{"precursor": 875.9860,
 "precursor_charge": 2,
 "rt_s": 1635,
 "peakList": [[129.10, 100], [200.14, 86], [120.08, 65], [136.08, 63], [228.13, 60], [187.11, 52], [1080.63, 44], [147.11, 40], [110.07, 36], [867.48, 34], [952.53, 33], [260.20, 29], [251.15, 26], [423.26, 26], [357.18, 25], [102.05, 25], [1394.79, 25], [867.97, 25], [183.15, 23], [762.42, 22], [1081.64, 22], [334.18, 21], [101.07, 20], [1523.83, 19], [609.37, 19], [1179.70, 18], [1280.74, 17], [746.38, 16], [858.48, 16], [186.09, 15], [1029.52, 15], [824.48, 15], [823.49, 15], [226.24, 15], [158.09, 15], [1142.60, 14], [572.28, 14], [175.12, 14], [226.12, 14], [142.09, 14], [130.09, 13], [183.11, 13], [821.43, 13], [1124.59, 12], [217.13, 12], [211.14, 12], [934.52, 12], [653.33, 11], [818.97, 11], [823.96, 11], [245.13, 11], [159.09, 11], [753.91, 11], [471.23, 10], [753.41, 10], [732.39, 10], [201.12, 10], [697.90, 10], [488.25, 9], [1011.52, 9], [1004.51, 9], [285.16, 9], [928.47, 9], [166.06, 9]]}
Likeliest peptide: NLENTVKETIK(cm)YLK
Confidence: 75%
Alternatives: -
Identified fragments: imm E (102.05), y1-H2O (129.10), y1-NH3 (130.09), imm Y (136.08), y1 (147.11), int TV-H2O (183.11), a2 (200.14), int TV (201.12), b2 (228.13), y2 (260.20), b3 (357.18), y3 (423.26), b4 (471.23), b5 (572.28), y4 (609.37), b6-H2O (653.33), y11²⁺ (697.90), b12²⁺ (746.38), y12-H2O²⁺ (753.41), y12-NH3²⁺ (753.91), y12²⁺ (762.42), y13²⁺ (818.97), y6 (823.49), parent-NH3²⁺ (867.48), b8 (928.47), y7-H2O (934.52), y7 (952.53), b9-H2O (1011.52), b9 (1029.52), y8 (1080.63), b10-H2O (1124.59), b10 (1142.60), y9 (1179.70), y10 (1280.74), y11 (1394.79), y12 (1523.83)

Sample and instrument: The sample was digested using trypsin. Acquisition was done on Orbitrap Exploris 480.